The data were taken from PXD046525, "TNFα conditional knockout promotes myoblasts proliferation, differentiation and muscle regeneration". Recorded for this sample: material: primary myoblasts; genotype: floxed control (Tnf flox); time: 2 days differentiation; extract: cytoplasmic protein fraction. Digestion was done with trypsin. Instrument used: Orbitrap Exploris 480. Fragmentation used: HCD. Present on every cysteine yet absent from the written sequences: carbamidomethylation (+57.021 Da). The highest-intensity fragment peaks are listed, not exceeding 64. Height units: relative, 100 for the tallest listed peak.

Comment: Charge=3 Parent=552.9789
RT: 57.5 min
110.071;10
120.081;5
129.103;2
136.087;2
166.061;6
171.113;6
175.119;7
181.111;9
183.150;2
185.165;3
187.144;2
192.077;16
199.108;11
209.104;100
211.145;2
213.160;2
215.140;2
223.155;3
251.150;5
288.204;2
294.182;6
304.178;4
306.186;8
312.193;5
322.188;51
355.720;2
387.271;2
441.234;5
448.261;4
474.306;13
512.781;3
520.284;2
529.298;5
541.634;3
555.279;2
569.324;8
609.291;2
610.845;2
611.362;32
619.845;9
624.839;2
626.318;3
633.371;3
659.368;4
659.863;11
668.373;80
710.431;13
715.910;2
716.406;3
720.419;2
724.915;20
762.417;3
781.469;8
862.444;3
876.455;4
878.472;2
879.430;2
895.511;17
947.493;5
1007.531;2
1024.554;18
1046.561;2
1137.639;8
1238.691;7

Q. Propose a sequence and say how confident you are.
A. AHLPTIENAVHSVLR [99%]

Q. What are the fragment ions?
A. 209.104 = b2; 668.373 = y12^2; 322.188 = b3; 611.362 = y5; 724.915 = y13^2; 1024.554 = y9; 895.511 = y8; 710.431 = y6; 474.306 = y4; 659.863 = y12-17^2; 199.108 = int. PT; 110.071 = immonium H; 619.845 = y11^2; 181.111 = a2; 1137.639 = y10; 781.469 = y7; 569.324 = y10^2; 306.186 = y5^2; 175.119 = y1; 1238.691 = y11; 171.113 = int. AV; 294.182 = int. LPT-18; 441.234 = int. PTIE; 251.150 = int. HL; 529.298 = y14^3; 312.193 = int. LPT; 947.493 = b9; 304.178 = b3-18; 659.368 = y12-18^2; 448.261 = y8^2; 876.455 = b8; 762.417 = b7; 633.371 = b6; 626.318 = int. PTIENA; 223.155 = int. HL-28; 185.165 = int. VL-28; 716.406 = y13-17^2; 512.781 = y9^2; 187.144 = int. TI-28; 387.271 = y3; 183.150 = int. LP-28; 211.145 = int. LP; 1007.531 = y9-17; 215.140 = int. TI; 555.279 = int. PTIEN; 213.160 = int. VL; 520.284 = b5; 1046.561 = b10; 715.910 = y13-18^2; 288.204 = y2; 355.720 = y6^2; 610.845 = y11-18^2